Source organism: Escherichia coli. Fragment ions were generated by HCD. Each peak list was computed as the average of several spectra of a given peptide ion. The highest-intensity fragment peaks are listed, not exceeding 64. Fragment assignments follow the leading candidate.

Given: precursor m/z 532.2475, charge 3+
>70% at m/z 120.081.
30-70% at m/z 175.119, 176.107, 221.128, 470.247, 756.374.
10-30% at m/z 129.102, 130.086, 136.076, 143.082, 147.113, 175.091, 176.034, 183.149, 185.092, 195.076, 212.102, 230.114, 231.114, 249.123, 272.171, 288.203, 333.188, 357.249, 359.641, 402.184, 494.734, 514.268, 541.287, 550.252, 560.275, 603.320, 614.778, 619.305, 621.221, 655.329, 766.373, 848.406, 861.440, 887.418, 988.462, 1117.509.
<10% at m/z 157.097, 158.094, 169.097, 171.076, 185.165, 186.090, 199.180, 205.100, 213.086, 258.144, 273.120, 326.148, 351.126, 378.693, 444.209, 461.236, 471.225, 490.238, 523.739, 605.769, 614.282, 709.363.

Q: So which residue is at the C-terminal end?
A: It is arginine (R).

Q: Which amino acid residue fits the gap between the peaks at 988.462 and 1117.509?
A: Here the gap is 129.047, a match for glutamate (E) with its residue mass of 129.043.

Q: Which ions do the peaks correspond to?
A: y1 +R = 175.119 | y3 +SA = 333.188 | y4 +H = 470.247 | y5 +A = 541.287 | y6 +N = 655.329 | y7 +T = 756.374 | y7++ = 378.693 | y8 +M = 887.418 | y8++ = 444.209 | y9 +T = 988.462 | y9++ = 494.734 | y10 +E = 1117.509 | b2 +FT = 249.123 | y1-NH3 = 158.094 | y10-H2O++ = 550.252 | y11-H2O++ = 614.282 | y11-NH3++ = 614.778 | b2-H2O = 231.114 | a2 = 221.128 | internal-NA = 186.090 | internal-TQ-H2O = 212.102 | internal-TQ = 230.114 | imm F = 120.081

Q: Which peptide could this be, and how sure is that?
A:
  FTTQETMTNAHSAR (confidence 99%)

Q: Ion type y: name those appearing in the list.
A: y1, y3, y4, y5, y6, y7, y8, y9 and y10.